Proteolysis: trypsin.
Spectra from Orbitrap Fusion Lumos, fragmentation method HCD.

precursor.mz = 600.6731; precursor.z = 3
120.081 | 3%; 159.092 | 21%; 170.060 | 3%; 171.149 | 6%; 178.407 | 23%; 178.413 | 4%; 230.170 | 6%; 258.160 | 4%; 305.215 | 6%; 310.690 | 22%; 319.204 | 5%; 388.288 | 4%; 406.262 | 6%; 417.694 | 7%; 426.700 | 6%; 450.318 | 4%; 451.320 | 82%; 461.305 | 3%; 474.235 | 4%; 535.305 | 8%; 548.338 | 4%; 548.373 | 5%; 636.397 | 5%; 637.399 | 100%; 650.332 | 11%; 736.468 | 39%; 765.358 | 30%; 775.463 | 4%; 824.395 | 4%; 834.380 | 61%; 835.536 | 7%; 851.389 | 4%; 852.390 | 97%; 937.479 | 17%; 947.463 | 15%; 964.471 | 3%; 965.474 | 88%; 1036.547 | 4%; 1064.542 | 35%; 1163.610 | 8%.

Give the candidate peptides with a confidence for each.
(tmtpro)-TEDDSLVVWK(tmtpro) (99%)

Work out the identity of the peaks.
159.092 = imm. W; 305.215 = intact tag; 310.690 = y2-NH3++; 319.204 = y2++; 406.262 = b1+; 451.320 = y1+; 535.305 = b2+; 637.399 = y2+; 650.332 = b3+; 736.468 = y3+; 765.358 = b4+; 824.395 = a5+; 834.380 = b5-H2O+; 835.536 = y4+; 852.390 = b5+; 937.479 = a6+; 947.463 = b6-H2O+; 965.474 = b6+; 1036.547 = a7+; 1064.542 = b7+; 1163.610 = b8+

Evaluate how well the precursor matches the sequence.
Theoretical m/z 600.6727; mass error +0.7 ppm.

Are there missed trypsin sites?
None present.